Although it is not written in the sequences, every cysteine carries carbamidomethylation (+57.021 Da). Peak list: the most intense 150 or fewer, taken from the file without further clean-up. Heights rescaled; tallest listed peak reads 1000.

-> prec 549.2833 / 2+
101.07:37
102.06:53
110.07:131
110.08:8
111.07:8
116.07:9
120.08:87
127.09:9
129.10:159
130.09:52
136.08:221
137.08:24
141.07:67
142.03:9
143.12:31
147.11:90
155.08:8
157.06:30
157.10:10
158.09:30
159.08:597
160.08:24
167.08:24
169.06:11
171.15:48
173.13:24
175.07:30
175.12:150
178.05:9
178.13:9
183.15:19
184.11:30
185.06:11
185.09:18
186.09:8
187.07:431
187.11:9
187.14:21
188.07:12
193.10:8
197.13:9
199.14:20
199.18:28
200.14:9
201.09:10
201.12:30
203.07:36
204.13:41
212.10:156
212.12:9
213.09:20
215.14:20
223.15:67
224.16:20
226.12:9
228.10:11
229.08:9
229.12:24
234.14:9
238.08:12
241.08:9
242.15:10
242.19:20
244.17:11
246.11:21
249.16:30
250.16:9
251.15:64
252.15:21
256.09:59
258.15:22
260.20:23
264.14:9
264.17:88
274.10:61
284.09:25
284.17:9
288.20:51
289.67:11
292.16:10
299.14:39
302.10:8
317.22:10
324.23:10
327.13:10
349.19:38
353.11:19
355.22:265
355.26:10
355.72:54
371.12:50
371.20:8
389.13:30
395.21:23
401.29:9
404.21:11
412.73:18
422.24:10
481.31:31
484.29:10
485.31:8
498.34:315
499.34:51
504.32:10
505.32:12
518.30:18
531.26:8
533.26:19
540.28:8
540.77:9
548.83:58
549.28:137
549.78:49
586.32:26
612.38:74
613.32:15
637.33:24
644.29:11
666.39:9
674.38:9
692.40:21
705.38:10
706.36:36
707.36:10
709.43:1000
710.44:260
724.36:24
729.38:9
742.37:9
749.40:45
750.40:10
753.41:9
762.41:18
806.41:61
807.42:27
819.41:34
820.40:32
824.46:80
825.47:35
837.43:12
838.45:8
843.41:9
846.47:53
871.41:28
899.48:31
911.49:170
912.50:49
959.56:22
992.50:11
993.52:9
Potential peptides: {"DASDPNPLIR": "99%"}
Formula: C46H76N14O17
Share of listed intensity explained: 61%
From protein: AP-1 complex subunit beta (ap1b1, Q54X82)
Organism: Dictyostelium discoideum
Assigned peaks:
709.43,y6
159.08,a2
187.07,b2
498.34,y4
355.22,y6 2+
710.44,y6 isotope
911.49,y8
212.10,internal-PN
175.12,y1
549.28,precursor 2+
824.46,y7
612.38,y5
274.10,b3
256.09,b3-H2O
355.72,y6 2+ isotope
499.34,y4 isotope
288.20,y2
371.12,b4-H2O
549.78,precursor 2+ isotope
912.50,y8 isotope
203.07,internal-SD
825.47,y7 isotope
481.31,y4-NH3
389.13,b4
158.09,y1-NH3
184.11,internal-PN-CO
175.07,internal-SD-CO
160.08,a2 isotope
246.11,a3
692.40,y6-NH3
213.09,internal-DP
412.73,y7 2+
185.09,internal-DP-CO
188.07,b2 isotope
169.06,b2-H2O
185.06,internal-SD-H2O
422.24,internal-PNPL
324.23,internal-PLI
327.13,internal-DPN
401.29,y3
Probably co-isolated: VRDLEEELQEEQK, 3+, precursor 548.94. Ions: y1 147.11, b3 371.20, y3 404.21, b6 742.37, b7 871.41

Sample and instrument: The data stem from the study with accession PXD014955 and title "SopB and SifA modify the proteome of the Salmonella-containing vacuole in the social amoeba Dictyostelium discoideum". Species listed for the study: Dictyostelium discoideum and Salmonella enterica subsp. enterica serovar Typhimurium str. 14028S. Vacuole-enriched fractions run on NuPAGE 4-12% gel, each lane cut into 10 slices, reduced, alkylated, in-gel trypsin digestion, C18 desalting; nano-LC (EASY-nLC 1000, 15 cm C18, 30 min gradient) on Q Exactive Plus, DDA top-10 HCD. The enzyme used for digestion was trypsin. For these spectra the fragmentation method was HCD.